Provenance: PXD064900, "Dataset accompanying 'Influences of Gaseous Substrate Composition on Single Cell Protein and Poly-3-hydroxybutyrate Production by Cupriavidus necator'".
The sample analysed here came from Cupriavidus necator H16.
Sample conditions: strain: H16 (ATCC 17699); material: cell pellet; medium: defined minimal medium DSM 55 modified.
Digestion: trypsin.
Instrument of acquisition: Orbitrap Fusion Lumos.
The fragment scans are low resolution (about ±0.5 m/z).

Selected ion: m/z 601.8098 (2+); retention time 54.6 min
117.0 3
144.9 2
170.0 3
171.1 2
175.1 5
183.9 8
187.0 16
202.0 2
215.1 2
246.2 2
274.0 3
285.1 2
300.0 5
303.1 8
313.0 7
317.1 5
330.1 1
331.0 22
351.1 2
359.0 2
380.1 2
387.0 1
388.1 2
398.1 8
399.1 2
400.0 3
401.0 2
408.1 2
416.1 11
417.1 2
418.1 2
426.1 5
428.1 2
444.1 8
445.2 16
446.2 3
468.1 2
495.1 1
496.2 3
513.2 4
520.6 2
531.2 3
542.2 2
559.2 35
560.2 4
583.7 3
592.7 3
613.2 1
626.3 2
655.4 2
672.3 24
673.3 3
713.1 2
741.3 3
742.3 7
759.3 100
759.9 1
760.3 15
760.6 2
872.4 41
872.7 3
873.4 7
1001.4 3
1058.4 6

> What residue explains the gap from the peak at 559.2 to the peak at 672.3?
Subtraction gives 113.1, which matches the residue mass of leucine or isoleucine (L/I) (113.1).

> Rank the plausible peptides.
GSGEISLNGAAAR (99%)

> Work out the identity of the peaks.
175.1 is y1 +R | 317.1 is y3 +AA | 388.1 is y4 +A | 445.2 is y5 +G | 559.2 is y6 +N | 672.3 is y7 +L | 759.3 is y8 +S | 872.4 is y9 +I | 1001.4 is y10 +E | 1058.4 is y11 +G | 144.9 is b2 +GS | 331.0 is b4 +GE | 444.1 is b5 +I | 531.2 is b6 +S | 300.0 is y3-NH3 | 742.3 is y8-NH3 | 183.9 is b3-H2O | 313.0 is b4-H2O | 426.1 is b5-H2O | 513.2 is b6-H2O | 117.0 is a2 | 303.1 is a4 | 416.1 is a5 | 592.7 is precursor-H2O^2 | 446.2 is y5 M+1 | 560.2 is y6 M+1 | 673.3 is y7 M+1

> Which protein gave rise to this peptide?
Aspartate 1-decarboxylase (panD, Q9ZHI5), residues 65 to 77.